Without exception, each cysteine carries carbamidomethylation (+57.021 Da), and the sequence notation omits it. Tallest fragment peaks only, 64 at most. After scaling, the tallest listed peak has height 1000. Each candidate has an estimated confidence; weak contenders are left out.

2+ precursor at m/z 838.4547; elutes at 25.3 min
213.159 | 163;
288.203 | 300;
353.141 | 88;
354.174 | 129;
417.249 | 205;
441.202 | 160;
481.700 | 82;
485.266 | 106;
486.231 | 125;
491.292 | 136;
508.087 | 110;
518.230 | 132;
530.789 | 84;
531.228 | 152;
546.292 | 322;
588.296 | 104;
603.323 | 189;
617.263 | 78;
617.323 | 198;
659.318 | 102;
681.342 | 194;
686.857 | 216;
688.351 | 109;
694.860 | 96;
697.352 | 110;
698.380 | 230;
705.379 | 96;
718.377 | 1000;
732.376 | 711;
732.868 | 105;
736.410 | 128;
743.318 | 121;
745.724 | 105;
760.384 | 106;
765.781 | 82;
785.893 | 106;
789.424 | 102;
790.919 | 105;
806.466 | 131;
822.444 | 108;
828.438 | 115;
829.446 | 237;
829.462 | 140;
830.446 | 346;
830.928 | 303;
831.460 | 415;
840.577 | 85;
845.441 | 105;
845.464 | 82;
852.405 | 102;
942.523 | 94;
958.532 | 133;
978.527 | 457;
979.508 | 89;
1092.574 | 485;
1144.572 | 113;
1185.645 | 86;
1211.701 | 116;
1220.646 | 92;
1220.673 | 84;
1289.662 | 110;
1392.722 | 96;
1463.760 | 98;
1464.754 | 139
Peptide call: VLAGDKNFITAEELR 0.99
Calculated mass: 1674.8941 Da
Matched intensity: 52%
Bonds covered: 11 of 14
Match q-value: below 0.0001
Protein: Alpha-actinin-4 (Actn4, P57780)
Taxon: Mus musculus
Order not shown by the fragments: V1-L2, G4-D5, L14-R15
Annotated peaks:
213.159 → b2
288.203 → y2
417.249 → y3
546.292 → y4
617.323 → y5
688.351 → y12-NH3²⁺
694.860 → b13²⁺
698.380 → b7
718.377 → y6
732.376 → y13²⁺
828.438 → b8-NH3
829.446 → parent-H2O²⁺
831.460 → y7
845.441 → b8
958.532 → b9
978.527 → y8
1092.574 → y9
1220.673 → y10
1392.722 → y12
1463.760 → y13
1464.754 → y13 isotope

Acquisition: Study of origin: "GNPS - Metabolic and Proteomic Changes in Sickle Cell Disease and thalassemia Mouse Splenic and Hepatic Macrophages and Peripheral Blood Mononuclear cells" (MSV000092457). Source organism: Mus musculus. The sample: material: spleen macrophages; health: beta-thalassemia; genotype: Hbbth3/+ (heterozygous beta1/beta2 globin deletion). The protein sample was treated with trypsin for digestion. Run on timsTOF Pro 2.